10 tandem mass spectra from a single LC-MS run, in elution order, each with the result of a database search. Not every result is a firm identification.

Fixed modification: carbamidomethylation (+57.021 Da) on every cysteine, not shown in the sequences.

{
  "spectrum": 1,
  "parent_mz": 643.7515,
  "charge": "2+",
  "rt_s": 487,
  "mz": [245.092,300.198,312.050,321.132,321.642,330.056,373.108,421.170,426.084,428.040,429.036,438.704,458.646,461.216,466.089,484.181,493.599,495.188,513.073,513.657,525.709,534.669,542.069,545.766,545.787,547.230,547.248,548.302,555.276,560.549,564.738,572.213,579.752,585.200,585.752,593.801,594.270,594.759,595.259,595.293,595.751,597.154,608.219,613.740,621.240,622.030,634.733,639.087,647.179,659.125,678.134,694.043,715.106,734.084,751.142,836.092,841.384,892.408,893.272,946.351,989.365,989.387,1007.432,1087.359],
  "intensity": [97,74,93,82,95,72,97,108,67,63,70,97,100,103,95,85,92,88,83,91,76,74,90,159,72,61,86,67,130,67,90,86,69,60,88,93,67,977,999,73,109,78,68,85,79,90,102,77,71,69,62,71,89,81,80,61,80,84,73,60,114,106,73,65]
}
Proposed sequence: unassigned

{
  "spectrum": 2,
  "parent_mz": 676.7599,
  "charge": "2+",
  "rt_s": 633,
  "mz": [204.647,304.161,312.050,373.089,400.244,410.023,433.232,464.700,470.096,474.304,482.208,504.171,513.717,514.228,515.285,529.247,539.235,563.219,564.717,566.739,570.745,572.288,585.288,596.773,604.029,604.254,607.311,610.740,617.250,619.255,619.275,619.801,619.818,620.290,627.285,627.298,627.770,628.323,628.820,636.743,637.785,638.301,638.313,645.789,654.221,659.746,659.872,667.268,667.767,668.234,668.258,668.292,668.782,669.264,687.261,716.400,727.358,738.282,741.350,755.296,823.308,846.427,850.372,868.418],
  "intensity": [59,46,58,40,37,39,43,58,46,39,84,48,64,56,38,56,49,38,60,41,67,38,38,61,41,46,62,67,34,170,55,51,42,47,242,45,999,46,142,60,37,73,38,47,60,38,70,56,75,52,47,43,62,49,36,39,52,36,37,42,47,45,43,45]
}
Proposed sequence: GGNCDLS(ph)HQER
Match confidence: fairly confident, 85%
Runners-up: none close
Matched intensity: 31%
Fragment annotation:
- y2, 304.161
- y5-H3PO4, 638.301
- y8-H3PO4(2+), 513.717
- y9-H3PO4(2+), 570.745
- y9-H2O(2+), 610.740
- b8-H3PO4, 823.308
- precursor-H3PO4(2+), 627.770
- precursor-NH3(2+), 668.234

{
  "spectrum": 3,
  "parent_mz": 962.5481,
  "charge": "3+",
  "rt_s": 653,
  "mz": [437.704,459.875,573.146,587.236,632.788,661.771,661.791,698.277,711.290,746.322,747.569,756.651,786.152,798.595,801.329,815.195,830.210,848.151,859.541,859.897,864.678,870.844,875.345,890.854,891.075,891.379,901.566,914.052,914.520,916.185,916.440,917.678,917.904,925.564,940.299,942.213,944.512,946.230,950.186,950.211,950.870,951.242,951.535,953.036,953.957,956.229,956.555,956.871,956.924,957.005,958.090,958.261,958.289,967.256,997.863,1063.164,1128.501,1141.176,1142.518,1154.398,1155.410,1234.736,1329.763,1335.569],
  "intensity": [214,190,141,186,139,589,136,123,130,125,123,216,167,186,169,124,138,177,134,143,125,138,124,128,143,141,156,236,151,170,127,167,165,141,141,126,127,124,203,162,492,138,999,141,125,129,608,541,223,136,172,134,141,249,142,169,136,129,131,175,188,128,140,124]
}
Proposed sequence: no peptide assigned

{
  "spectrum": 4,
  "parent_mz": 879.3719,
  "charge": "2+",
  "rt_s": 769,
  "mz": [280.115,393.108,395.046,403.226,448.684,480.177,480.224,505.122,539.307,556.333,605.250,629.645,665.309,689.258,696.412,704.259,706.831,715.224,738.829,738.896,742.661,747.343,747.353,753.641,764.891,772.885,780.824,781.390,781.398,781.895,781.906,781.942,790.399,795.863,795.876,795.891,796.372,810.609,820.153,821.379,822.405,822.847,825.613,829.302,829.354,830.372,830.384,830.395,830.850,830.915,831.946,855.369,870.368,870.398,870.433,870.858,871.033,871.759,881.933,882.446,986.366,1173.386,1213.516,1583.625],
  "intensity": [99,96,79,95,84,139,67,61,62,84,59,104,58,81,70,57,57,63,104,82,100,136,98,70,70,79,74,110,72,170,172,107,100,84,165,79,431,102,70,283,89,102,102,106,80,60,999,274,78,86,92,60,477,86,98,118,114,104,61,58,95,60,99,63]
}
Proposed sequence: none found

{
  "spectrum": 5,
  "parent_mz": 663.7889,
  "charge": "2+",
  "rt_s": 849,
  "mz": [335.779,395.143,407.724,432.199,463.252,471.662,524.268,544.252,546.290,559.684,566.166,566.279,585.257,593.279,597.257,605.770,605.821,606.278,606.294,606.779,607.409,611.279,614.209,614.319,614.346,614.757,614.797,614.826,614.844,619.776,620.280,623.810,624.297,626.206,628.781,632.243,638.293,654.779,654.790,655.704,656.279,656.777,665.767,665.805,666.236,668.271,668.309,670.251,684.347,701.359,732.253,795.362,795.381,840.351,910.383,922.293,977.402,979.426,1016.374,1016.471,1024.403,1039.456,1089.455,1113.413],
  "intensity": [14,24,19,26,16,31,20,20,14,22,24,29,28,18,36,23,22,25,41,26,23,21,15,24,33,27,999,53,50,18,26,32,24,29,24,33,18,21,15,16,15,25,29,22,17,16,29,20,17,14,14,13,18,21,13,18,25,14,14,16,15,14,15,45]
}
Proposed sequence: not identified

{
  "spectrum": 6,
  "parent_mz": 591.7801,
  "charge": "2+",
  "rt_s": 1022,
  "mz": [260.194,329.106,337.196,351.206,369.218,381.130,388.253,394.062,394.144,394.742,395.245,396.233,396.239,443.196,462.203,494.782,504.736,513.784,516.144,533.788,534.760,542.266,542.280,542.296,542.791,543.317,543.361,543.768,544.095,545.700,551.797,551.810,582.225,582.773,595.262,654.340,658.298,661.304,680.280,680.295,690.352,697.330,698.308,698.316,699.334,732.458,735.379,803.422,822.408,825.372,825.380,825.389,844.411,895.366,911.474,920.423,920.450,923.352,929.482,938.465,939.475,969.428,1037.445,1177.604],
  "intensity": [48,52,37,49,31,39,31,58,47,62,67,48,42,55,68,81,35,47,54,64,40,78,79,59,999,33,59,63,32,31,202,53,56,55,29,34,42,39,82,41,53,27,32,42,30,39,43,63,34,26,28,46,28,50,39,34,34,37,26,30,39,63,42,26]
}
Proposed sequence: no peptide assigned

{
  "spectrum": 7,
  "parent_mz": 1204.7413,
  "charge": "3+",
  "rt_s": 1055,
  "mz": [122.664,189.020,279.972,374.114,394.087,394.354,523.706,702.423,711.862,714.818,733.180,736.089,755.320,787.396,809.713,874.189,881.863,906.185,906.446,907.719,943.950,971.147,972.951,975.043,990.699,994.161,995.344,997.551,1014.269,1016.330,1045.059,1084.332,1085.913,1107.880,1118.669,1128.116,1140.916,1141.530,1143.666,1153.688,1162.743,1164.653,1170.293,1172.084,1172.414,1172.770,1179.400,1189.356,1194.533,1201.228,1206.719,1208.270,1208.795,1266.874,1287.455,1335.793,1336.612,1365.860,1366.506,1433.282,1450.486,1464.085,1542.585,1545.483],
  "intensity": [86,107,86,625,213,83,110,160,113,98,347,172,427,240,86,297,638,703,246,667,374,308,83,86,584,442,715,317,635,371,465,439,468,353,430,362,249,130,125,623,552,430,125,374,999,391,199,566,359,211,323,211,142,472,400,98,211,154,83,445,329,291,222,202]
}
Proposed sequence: none found

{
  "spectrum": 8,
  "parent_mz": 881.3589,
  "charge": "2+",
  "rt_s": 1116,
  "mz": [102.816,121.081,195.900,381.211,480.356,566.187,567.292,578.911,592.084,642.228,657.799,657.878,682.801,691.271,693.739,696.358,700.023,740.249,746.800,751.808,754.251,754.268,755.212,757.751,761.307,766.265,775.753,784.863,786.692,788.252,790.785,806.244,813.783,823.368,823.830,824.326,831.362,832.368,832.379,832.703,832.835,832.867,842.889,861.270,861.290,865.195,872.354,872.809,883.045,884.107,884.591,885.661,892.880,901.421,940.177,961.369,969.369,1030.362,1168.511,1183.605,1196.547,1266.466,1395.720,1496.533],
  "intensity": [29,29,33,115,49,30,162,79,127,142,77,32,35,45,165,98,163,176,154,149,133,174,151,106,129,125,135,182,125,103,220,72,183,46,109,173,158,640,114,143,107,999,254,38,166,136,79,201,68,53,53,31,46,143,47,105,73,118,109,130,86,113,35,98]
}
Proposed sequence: no peptide assigned

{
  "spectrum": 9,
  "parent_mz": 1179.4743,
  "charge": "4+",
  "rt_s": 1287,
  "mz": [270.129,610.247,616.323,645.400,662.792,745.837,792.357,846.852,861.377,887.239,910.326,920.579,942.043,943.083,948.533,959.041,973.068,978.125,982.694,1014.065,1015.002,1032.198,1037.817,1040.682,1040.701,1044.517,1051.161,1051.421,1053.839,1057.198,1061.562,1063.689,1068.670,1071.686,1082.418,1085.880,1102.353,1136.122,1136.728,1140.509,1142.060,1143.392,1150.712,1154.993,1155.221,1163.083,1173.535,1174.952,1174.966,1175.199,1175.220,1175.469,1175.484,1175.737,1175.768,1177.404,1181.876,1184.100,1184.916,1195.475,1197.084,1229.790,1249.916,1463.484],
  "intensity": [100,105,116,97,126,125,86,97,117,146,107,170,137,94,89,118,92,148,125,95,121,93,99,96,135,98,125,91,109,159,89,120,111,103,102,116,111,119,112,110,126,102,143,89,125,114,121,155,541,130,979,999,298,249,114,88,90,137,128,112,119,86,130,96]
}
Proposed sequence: none found

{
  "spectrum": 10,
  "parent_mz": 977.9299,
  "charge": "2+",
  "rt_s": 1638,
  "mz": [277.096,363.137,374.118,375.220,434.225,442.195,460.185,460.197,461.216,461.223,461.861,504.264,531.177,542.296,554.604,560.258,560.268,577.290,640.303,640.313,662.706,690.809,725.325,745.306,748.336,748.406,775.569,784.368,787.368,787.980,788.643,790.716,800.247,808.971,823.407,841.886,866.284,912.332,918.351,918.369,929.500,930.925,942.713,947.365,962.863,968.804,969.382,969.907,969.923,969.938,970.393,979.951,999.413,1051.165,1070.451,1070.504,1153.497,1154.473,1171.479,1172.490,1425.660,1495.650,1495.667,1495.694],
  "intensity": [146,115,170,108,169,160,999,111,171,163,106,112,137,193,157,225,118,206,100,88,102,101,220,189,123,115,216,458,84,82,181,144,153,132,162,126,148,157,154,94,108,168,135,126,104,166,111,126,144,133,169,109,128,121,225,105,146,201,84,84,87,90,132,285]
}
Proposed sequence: unassigned

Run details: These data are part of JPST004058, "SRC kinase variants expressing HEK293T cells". Organism of origin: Homo sapiens. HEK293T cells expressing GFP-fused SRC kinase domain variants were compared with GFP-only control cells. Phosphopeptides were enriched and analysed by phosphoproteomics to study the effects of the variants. The sample: strain: HEK293T; material: cell lysate; extract: TiO2 phosphopeptide enrichment; genotype: GFP only (control). Peptides were produced with trypsin as the protease.